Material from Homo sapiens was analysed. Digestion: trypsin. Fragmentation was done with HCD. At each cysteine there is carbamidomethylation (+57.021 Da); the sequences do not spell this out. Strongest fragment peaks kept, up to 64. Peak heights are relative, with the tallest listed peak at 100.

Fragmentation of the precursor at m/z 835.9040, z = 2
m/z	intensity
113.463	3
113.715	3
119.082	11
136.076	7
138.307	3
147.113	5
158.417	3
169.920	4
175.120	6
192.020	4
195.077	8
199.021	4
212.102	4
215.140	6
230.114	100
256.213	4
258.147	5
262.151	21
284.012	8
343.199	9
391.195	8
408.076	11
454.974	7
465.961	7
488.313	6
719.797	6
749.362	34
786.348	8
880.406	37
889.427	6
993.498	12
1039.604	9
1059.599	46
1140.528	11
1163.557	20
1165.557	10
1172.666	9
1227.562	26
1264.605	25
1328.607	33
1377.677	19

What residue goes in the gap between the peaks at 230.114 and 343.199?
The residue matching the gap of 113.085 is leucine or isoleucine (L/I), residue mass 113.084.

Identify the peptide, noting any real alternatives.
{"TQLTSM(ox)LMMNLESR": "firm, 99%"}

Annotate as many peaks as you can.
230.114: b2
880.406: y7
749.362: y6
1328.607: y11
1227.562: y10
1264.605: y11-CH4SO
262.151: y2
1163.557: y10-CH4SO
993.498: y8
1140.528: y9
343.199: b3
391.195: y3
175.120: y1
215.140: internal LT
212.102: b2-H2O

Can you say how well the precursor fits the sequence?
Calculated m/z 835.8992 implies an error of +5.8 ppm.

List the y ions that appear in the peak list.
y1, y2, y3, y6, y7, y8, y9, y10 and y11.

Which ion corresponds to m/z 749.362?
m/z 749.362 corresponds to y6, i.e. the last 6 residues (MNLESR), charge 1+.